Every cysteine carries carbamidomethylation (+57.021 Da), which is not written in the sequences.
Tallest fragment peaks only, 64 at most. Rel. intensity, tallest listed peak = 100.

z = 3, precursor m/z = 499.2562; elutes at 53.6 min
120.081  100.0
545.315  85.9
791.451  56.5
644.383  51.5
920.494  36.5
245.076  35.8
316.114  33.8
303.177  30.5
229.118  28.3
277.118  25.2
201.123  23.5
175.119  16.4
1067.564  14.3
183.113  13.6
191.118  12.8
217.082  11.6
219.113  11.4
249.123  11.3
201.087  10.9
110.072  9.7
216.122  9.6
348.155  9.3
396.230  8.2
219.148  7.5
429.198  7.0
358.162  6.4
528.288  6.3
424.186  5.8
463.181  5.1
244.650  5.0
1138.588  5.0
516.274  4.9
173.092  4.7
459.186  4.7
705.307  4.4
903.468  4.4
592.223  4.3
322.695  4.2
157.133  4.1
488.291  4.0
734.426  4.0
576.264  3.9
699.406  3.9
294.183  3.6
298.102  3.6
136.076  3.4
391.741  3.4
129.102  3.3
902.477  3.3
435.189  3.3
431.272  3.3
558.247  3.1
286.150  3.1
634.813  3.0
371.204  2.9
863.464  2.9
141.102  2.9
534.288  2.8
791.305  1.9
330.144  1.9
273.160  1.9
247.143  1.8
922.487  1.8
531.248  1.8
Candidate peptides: {"LDEAFEFVK[GG]QR": 0.99}
Modified residues: a diglycine remnant of ubiquitin on K9; Formula: C67H102N18O21; Mass error: +0.1 ppm; Explained intensity: 86%; Cleavages seen: 9 of 10; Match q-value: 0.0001; Protein match: Dual specificity protein phosphatase 1 (Dusp1, P28563); Location: 281-291; Protein's organism: Mus musculus; Precursor neutral mass: 1494.747 Da
Fragment annotation:
175.12: y1
303.18: y2
545.32: y3
273.16: y3++
644.38: y4
322.70: y4++
791.45: y5
396.23: y5++
920.49: y6
1067.56: y7
534.29: y7++
229.12: b2
358.16: b3
429.20: b4
576.26: b5
705.31: b6
286.15: y2-NH3
528.29: y3-NH3
902.48: y6-H2O
903.47: y6-NH3
201.12: a2
173.09: internal EA-CO
191.12: internal AF-CO
201.09: internal EA
217.08: internal DE-CO
219.11: internal AF
219.15: internal FV-CO
245.08: internal DE
247.14: internal FV
249.12: internal FE-CO
277.12: internal FE
298.10: internal DEA-H2O
316.11: internal DEA
330.14: internal EAF-H2O
348.16: internal EAF
371.20: internal K[GG]Q
424.19: internal FEF
463.18: internal DEAF
120.08: imm(F)

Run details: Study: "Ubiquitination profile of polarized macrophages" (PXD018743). Derived from Mus musculus. Recorded for this sample: material: macrophages; treatment: vehicle (PBS); extract: K-ε-GG ubiquitin remnant peptide enrichment. Cleavage enzyme: trypsin. Acquisition: HCD on Q Exactive.